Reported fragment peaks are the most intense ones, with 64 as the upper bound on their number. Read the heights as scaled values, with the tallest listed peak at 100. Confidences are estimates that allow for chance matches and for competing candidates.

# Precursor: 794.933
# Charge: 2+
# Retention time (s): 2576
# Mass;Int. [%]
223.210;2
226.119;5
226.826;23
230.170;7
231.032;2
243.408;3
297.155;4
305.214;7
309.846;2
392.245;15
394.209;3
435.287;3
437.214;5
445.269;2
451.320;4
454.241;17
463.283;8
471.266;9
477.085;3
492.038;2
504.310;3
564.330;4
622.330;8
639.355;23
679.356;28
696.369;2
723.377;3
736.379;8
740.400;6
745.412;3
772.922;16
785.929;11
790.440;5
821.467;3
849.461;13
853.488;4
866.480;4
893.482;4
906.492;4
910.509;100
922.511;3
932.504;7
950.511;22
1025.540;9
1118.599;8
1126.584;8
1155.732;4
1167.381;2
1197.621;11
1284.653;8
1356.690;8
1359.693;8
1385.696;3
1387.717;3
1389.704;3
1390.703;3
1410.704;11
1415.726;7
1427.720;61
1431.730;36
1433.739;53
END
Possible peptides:
1) (tmtpro)-SATN(deam)GLTPAPQAR, probability 99%
Elemental formula: C61[13C]7H114N18[15N]2O23 | Theoretical neutral mass: 1587.8541 Da | Matched intensity: 54% | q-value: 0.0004
Fragment matches:
int PQ 226.119
int APQ 297.155
intact tag 305.214
b1 392.245
int PAPQ 394.209
a2 435.287
b2-H2O 445.269
y4-NH3 454.241
b2 463.283
y4 471.266
b3 564.330
y6-NH3 622.330
y6 639.355
b4 679.356
y7-NH3 723.377
b5 736.379
y7 740.400
parent-H2O(2+) 785.929
a6 821.467
b6 849.461
y8 853.488
y9-NH3 893.482
y9 910.509
a7 922.511
b7-H2O 932.504
b7 950.511
y10 1025.540
b9 1118.599
y11 1126.584
y12 1197.621

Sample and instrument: The protein sample was treated with trypsin for digestion. Run on Orbitrap Fusion Lumos.